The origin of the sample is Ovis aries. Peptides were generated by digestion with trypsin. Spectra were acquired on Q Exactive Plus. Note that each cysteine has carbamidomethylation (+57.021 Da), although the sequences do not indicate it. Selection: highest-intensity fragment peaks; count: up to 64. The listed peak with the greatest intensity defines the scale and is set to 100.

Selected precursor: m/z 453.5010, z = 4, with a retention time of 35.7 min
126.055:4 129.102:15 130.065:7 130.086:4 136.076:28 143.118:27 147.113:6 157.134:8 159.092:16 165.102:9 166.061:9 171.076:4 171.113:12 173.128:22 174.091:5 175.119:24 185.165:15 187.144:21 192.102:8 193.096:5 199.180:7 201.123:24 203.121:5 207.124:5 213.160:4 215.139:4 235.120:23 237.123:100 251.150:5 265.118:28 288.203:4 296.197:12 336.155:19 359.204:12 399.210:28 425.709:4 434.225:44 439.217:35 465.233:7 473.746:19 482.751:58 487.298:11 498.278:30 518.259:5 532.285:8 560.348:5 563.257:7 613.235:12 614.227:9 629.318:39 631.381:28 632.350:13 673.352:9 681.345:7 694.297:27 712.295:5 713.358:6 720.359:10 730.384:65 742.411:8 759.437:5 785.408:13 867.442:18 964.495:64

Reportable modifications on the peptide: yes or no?
No.

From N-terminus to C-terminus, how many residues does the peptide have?
Its length is 17 residues.

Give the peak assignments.
175.119: y_1; 359.204: y_3; 487.298: y_4; 730.384: y_7; 867.442: y_8; 434.225: y_8^2+; 964.495: y_9; 482.751: y_9^2+; 532.285: y_10^2+; 632.350: y_12^2+; 265.118: b_2; 336.155: b_3; 713.358: y_7-17; 425.709: y_8-17^2+; 473.746: y_9-18^2+; 237.123: a_2; 143.118: internal AV-28; 171.113: internal AV; 173.128: internal IS-28; 185.165: internal VI-28; 201.123: internal IS; 207.124: internal PH-28; 213.160: internal VI; 235.120: internal PH; 136.076: immonium Y

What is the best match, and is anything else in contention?
TYAVISIVPHGGEKPSR, confident

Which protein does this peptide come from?
Lipocalin/cytosolic fatty-acid binding domain-containing protein (JEQ12_013376, A0A836A858), residues 227 to 243 (shared; other genes: 1).